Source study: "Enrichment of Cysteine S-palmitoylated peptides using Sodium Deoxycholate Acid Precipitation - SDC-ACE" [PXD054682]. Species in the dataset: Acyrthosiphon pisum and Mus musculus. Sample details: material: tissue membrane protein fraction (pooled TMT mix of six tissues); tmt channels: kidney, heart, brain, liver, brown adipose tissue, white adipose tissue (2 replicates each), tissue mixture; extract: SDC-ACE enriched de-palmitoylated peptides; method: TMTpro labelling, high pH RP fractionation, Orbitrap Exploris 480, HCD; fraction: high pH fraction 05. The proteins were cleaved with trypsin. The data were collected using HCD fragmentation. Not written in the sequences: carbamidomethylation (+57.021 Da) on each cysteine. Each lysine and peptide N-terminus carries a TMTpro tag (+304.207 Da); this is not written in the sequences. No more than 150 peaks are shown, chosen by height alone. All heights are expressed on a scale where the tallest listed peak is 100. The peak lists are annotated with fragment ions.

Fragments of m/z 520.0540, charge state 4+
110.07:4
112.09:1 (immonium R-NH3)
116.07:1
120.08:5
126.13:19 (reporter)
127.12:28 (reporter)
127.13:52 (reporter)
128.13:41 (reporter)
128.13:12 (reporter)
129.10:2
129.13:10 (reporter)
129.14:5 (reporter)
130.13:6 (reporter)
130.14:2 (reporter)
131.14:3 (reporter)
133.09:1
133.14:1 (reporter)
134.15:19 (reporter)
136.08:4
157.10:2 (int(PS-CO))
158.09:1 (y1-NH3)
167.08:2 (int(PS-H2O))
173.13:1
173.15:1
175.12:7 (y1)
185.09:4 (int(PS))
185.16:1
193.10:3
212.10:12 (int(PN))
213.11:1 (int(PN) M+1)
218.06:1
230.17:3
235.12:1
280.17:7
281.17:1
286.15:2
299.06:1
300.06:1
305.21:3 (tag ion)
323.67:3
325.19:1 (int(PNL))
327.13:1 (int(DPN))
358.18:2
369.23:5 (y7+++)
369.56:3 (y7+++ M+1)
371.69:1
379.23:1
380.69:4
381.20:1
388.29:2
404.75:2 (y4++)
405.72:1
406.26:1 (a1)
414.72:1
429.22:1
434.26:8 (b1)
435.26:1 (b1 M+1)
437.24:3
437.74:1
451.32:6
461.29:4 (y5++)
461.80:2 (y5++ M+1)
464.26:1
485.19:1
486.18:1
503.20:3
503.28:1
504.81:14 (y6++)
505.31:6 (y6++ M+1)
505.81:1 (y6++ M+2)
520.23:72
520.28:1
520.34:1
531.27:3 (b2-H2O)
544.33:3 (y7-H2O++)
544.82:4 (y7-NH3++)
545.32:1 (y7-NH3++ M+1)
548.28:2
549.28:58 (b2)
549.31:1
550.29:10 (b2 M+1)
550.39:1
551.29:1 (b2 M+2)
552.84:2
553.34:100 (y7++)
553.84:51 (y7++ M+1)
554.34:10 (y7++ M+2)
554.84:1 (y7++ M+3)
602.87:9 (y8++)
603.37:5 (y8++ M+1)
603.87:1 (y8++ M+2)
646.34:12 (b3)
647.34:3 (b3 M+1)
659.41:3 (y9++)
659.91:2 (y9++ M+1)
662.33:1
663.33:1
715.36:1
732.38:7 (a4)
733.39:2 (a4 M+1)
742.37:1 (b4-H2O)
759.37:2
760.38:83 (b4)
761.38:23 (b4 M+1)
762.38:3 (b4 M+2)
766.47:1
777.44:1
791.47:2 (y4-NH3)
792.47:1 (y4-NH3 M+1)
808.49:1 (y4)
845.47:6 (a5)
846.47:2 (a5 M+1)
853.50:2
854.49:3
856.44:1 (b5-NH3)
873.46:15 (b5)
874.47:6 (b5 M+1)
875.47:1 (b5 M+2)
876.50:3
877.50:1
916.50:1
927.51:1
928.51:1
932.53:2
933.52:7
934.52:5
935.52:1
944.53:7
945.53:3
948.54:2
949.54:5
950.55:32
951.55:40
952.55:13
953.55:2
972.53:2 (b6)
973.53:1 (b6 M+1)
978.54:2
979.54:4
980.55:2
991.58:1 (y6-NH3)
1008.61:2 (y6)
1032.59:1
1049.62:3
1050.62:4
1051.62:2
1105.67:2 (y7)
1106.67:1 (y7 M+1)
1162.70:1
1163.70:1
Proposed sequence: EDPNLVPSISNKR
Assignment confidence: 99%
Mods: only the fixed ones | Formula: C78[13C]14H155N21[15N]4O28 | Calculated monoisotopic mass: 2076.1824 Da | Precursor error: +2.1 ppm | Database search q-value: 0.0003 | Observed mass: 2076.187 Da | Stretches of unproven order: S10-K12